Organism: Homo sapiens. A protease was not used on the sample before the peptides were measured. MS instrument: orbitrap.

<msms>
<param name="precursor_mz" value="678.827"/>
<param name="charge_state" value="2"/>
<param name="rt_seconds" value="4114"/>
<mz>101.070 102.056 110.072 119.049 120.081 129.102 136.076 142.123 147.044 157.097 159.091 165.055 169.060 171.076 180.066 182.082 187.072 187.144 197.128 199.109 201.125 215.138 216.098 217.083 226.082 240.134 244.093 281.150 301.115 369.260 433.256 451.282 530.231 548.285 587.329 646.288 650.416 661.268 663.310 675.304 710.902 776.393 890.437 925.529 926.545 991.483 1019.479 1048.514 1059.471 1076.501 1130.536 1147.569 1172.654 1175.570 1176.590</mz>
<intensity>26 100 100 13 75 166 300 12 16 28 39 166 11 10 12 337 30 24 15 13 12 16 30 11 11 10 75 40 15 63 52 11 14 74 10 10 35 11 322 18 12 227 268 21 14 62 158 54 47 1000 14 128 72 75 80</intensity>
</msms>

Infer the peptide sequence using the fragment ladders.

Precursor m/z 678.827 at 2+ works out to 1355.639 Da neutral mass.

b series, read from the N-terminus, beginning at a proton (1.007):
b 433.256: +432.249 = an open gap
b 548.285: +115.029 = D
b 663.310: +115.025 = D
b 776.393: +113.083 = L/I
b 890.437: +114.044 = N
b 1019.479: +129.042 = E
b 1076.501: +57.022 = G
b 1175.570: +99.069 = V
MH+ - H2O - last b ion: 163.07 = Y

So far the sequence reads [432.249 Da]DDLNEGVY, with masses in place of the unread parts. Any L could be I.

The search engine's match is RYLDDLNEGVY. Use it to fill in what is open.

RYL accounts for the 432.249 gap (calc. 432.249).
Calculated mass 1355.636 Da; observed 1355.639 Da.

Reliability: firm
Marked peaks: 1076.501 (b9) | 182.082 (y1) | 663.310 (b5) | 136.076 (immonium Y) | 890.437 (b7) | 776.393 (b6) | 129.102 (int. GV-CO) | 1019.479 (b8) | 1147.569 (a10) | 102.056 (immonium E) | 1175.570 (b10) | 244.093 (int. NE) | 548.285 (b4) | 991.483 (a8) | 433.256 (b3) | 1059.471 (b9-NH3) | 281.150 (y2) | 216.098 (int. NE-CO) | 187.072 (int. EG) | 157.097 (int. GV) | 301.115 (int. NEG) | 169.060 (int. EG-H2O) | 226.082 (int. NE-H2O) | 646.288 (b5-NH3)